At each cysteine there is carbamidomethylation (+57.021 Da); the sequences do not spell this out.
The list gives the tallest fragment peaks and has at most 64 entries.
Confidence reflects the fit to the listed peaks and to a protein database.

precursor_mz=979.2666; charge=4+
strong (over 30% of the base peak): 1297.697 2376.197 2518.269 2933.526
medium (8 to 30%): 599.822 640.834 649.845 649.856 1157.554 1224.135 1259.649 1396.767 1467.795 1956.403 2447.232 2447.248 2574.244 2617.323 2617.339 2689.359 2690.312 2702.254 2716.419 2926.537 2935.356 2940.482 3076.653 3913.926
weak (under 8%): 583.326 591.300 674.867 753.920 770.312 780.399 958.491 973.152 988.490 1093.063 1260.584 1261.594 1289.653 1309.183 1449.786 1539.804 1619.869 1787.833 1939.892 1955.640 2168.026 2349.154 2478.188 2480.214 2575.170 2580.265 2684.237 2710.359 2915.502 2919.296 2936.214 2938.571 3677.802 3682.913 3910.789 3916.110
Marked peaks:
y13++	780.399
y20	2376.197
y21	2447.232
y21++	1224.135
y22	2518.269
y22++	1259.649
y23	2617.339
y23++	1309.183
y24	2716.419
y26	2926.537
b9	988.490
b11++	599.822
b12	1297.697
b13	1396.767
b14	1467.795
b11-NH3++	591.300
b12-NH3++	640.834
b14-H2O	1449.786
Peptide matches: {"QNGKVEFNAPLVVAAPTYNIIDELKAEGDWELLEK": "60%", "none of these": "40%"}

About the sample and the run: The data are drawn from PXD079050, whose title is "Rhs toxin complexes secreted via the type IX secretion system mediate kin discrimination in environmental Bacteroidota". Sample: Chryseobacterium nematophagum. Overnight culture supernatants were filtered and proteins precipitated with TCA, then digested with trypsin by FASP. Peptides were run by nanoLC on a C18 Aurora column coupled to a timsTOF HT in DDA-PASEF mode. Sample details: material: culture supernatant (secreted proteins); time: overnight culture; extract: TCA precipitation. Digest: trypsin. These spectra were measured on timsTOF HT.